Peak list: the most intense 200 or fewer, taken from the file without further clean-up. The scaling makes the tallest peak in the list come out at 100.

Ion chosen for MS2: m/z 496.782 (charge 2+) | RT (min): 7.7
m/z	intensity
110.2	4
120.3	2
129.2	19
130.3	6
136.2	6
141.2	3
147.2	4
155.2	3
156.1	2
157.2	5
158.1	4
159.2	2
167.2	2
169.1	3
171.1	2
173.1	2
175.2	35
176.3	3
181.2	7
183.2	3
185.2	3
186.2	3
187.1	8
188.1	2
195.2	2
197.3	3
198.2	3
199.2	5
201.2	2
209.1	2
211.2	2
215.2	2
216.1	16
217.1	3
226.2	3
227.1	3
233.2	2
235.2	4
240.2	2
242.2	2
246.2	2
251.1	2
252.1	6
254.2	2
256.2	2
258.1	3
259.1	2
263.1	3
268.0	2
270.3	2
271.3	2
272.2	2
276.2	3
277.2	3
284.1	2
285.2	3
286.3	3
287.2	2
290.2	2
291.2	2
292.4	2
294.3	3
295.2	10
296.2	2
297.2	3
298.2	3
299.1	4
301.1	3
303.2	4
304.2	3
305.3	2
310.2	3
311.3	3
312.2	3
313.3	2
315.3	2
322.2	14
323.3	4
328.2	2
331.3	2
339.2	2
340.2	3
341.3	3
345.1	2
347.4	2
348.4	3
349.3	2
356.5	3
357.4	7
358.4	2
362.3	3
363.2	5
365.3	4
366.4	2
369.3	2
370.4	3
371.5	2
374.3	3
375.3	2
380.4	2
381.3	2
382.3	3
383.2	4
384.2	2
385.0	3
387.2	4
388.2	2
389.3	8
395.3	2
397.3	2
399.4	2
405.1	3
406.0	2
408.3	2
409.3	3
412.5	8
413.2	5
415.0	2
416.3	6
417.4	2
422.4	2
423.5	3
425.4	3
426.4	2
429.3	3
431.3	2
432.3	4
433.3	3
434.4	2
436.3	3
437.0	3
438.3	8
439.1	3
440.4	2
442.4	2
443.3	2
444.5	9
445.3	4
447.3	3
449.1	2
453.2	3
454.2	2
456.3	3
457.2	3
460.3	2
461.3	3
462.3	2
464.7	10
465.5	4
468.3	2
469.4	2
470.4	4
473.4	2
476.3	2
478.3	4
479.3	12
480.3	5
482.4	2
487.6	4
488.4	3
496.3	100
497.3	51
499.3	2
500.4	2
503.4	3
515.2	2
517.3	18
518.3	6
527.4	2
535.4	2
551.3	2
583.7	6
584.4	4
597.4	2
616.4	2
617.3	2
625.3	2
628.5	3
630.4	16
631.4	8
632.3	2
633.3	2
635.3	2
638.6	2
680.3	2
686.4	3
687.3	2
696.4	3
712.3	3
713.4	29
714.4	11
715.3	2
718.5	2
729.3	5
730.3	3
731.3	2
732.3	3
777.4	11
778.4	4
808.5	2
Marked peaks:
175.2	y1
303.2	y2
416.3	y3
517.3	y4
630.4	y5
777.4	y6
216.1	b2
363.2	b3
157.2	y1-H2O
199.2	b2-NH3
345.1	b3-H2O
417.4	y3 13C
518.3	y4 13C
631.4	y5 13C
778.4	y6 13C
Putative peptide: SQM(+15.99)ITLKR (99%)
Elemental formula: C41H77N13O13S; Monoisotopic mass: 991.5485 Da; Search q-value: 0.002; Source protein: Magnesium and cobalt efflux protein CorC (corC, P0AE80); Position in protein: 77-84; Taxon: Escherichia coli; Neutral mass: 991.549 Da

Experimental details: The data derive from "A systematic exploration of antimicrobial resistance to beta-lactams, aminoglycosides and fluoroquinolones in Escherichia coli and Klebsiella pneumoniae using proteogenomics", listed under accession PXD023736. The analysed material came from Escherichia coli. Experimental condition: material: cell pellet; medium: Mueller-Hinton II broth; time: overnight culture. Digestion: trypsin. Instrument: Orbitrap Fusion Lumos; fragmentation: HCD. Fragment tolerance: 0.5 m/z.